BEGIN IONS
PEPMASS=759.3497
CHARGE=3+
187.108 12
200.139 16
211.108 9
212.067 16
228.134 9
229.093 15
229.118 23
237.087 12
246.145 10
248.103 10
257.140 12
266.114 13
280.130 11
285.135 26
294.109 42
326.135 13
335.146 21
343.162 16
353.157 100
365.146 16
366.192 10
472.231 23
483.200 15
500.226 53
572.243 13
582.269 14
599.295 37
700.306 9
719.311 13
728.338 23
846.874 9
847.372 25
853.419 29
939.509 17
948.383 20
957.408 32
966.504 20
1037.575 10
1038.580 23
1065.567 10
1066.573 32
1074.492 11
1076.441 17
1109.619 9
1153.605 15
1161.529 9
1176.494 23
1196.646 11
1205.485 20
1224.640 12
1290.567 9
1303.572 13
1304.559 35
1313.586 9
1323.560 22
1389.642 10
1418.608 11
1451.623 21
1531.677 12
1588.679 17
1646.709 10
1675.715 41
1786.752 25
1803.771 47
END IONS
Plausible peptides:
  TNHFVEGGDFGNREDQINNL - 90%
Modifications: none
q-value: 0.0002
Source protein: Large ribosomal subunit protein uL30 (rpl-7, O01802)
Protein positions: 220-239
Order taken from the database: T1-H3, G7-D9, F10-D15, I17-N18, N19-L20
Interpreted peaks: {"y2": 246.145, "b3": 353.157, "b4": 500.226, "b5": 599.295, "b6": 728.338, "b9": 957.408, "b15": 1675.715, "b16": 1803.771, "y2-H2O": 228.134, "y2-NH3": 229.118, "y3-NH3": 343.162, "y14-NH3": 1531.677, "b3-H2O": 335.146, "b4-NH3": 483.200, "b5-NH3": 582.269, "b11-H2O²⁺": 572.243, "b16-NH3": 1786.752, "a4": 472.231}

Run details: Organism(s): Caenorhabditis elegans. The sample: strain: syp-4::ha(ie29); gfp::cosa-1(meIs8); genotype: HA-tagged SYP-4, GFP-tagged COSA-1; material: meiotic nuclei from germline; time: young adult (48 hours after L1); medium: peptone-enriched nematode growth medium with E. coli OP50; treatment: bait: anti-HA antibody (SYP-4::HA); extract: anti-HA immunoprecipitation, in-gel digestion. The proteins had been digested by chymotrypsin.